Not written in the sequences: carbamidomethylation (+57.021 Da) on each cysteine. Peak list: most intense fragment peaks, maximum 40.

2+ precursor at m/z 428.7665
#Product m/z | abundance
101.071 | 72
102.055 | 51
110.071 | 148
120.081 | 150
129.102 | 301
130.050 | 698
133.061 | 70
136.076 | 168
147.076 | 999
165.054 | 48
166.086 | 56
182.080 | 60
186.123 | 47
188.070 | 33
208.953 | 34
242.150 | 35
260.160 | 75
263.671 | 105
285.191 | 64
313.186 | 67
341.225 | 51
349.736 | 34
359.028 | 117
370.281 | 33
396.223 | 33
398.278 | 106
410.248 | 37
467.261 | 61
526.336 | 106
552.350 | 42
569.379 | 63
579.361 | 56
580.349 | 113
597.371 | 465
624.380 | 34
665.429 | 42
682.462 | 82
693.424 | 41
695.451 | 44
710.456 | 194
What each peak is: 147.08 (y1 +Q), 260.16 (y2 +I), 186.12 (b2 +KG), 285.19 (b3 +V), 398.28 (b4 +I), 526.34 (b5 +Q), 263.67 (b5++), 597.37 (b6 +A), 710.46 (b7 +I), 130.05 (y1-NH3), 242.15 (y2-H2O), 313.19 (y3-H2O), 579.36 (b6-H2O), 580.35 (b6-NH3), 693.42 (b7-NH3), 370.28 (a4), 569.38 (a6), 682.46 (a7), 101.07 (imm Q)
Hits:
1. KGVIQAIQ (confidence 55%)
2. KGLVQALQ (confidence 40%)
The evidence is split between these peptides.

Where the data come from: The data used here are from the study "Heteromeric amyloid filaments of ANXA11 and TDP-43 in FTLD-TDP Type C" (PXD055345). Species sampled: Homo sapiens. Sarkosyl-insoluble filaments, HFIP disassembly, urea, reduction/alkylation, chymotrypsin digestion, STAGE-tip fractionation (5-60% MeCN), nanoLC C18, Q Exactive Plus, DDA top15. Recorded for this sample: material: prefrontal cortex, sarkosyl-insoluble filament extract; clinical group: FTLD-TDP type C; extract: sarkosyl-insoluble, chymotrypsin digest; fraction: 4. The proteins were cleaved with chymotrypsin. Acquisition details: instrument Q Exactive Plus, fragmentation HCD.